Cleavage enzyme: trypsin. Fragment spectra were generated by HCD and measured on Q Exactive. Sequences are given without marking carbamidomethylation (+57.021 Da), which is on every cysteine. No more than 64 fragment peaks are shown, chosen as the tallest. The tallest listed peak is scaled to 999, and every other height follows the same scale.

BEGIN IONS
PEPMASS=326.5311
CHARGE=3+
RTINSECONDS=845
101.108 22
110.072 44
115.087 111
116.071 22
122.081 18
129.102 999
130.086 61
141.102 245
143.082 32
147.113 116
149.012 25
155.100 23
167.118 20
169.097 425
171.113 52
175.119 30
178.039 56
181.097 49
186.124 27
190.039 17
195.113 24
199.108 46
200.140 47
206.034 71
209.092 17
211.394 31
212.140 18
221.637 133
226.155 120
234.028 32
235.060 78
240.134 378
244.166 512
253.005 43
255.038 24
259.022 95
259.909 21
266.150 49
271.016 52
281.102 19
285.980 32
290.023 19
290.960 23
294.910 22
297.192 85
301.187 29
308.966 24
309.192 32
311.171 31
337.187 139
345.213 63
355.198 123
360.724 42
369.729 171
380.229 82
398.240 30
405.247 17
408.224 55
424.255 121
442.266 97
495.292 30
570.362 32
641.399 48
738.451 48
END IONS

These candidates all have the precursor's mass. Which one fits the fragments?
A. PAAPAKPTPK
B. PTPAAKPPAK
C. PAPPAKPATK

A, sequence PAAPAKPTPK.

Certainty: very strong, 99%
Fragment annotation: 147.113 y1; 244.166 y2; 345.213 y3; 442.266 y4; 221.637 y4(2+); 570.362 y5; 641.399 y6; 738.451 y7; 369.729 y7(2+); 405.247 y8(2+); 169.097 b2; 240.134 b3; 337.187 b4; 408.224 b5; 129.102 y1-18; 130.086 y1-17; 226.155 y2-18; 424.255 y4-18; 360.724 y7-18(2+); 141.102 a2; 212.140 a3; 309.192 a4; 380.229 a5; 115.087 internal AA-28; 143.082 internal AA; 171.113 internal PT-28; 181.097 internal PT-18; 199.108 internal PT; 200.140 internal AK; 297.192 internal PAK; 311.171 internal AAPA; 398.240 internal AKPT; 495.292 internal PAKPT; 101.108 imm(K)